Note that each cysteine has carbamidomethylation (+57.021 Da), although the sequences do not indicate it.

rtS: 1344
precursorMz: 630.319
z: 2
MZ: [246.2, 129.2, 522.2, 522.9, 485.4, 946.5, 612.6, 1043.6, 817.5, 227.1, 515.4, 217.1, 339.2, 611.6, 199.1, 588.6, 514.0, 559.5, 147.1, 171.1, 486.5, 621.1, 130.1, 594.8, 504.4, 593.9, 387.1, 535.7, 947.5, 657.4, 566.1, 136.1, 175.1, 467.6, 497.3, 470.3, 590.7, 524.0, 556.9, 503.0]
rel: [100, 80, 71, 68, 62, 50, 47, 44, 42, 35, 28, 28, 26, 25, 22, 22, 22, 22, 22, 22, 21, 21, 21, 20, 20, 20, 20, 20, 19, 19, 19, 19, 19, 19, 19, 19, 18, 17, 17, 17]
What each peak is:
mz,ion
147.1,y1
485.4,y4
657.4,y6
817.5,y7
946.5,y8
1043.6,y9
522.2,y9^2+
217.1,b2
129.2,y1-H2O
199.1,b2-H2O
621.1,precursor-H2O^2+
486.5,y4 iso1
947.5,y8 iso1
Proposed peptides:
  TDPECTAPLKK (99%)
Mods: only the fixed ones
Bond coverage: 6 of 10
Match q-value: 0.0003
From protein: Cap-specific mRNA (nucleoside-2'-O-)-methyltransferase 1 (Cmtr1, Q9DBC3)
Location: 5-15
Stretches of unproven order: T1-D2, T6-A7, P8-K10

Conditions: Organism: Mus musculus. The study asks how the C-terminal domain of the transcriptional coactivator PGC-1α binds RNA and assembles protein complexes in muscle cells. Recombinant His-tagged PGC-1α CTD was used to pull down interacting proteins from C2C12 myotube nuclear extracts, with or without RNase treatment, against no-bait controls; TMT proteomics was also performed. Proteins were cut into peptides with trypsin. Fragment masses are of low resolution, good to about 0.5 m/z.